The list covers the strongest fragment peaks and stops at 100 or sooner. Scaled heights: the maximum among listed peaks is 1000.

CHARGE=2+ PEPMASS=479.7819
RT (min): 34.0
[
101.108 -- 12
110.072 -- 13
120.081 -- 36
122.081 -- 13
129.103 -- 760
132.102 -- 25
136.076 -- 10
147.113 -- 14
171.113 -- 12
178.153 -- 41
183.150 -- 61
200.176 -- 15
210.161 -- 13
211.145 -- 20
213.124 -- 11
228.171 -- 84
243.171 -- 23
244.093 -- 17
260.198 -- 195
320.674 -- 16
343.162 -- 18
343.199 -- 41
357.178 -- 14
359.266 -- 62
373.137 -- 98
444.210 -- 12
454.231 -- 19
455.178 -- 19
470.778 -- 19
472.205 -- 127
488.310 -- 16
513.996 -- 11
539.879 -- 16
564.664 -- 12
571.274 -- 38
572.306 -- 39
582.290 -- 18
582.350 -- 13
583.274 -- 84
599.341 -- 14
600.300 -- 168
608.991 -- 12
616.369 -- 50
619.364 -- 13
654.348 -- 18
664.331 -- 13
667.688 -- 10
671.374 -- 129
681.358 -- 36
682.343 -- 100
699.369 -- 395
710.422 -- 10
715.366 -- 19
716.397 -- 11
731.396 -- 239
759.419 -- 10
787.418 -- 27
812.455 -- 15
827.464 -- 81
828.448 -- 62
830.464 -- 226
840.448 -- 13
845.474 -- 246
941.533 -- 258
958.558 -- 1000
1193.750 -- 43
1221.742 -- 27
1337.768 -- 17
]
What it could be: {"KVDQEVKL": 0.99}
Modifications: none
Calculated monoisotopic mass: 957.5495 Da
Error: -0.3 ppm
Species: Homo sapiens
Precursor neutral mass: 957.549 Da
Order not fixed by the main ion series: none
Annotation: 101.11 a1; 132.10 y1; 200.18 a2; 210.16 b2-H2O; 211.15 b2-NH3; 228.17 b2; 243.17 y2-NH3; 260.20 y2; 343.16 VDQ internal; 343.20 b3; 357.18 QEV internal; 359.27 y3; 373.14 DQE internal; 454.23 b4-NH3; 470.78 prec-H2O++; 472.21 VDQE internal; 488.31 y4; 572.31 a5; 582.29 b5-H2O; 583.27 b5-NH3; 599.34 y5-NH3; 600.30 b5; 616.37 y5; 671.37 a6; 681.36 b6-H2O; 682.34 b6-NH3; 699.37 b6; 731.40 y6; 812.46 y7-H2O; 827.46 b7; 830.46 y7; 958.56 prec

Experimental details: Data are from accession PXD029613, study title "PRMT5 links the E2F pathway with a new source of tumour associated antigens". This sample is of Homo sapiens origin. Conditions of this sample: strain: HCT116; material: colon cancer cells. Take into account that no protease digestion was applied to these peptides. For these measurements the instrument was Orbitrap Fusion Lumos.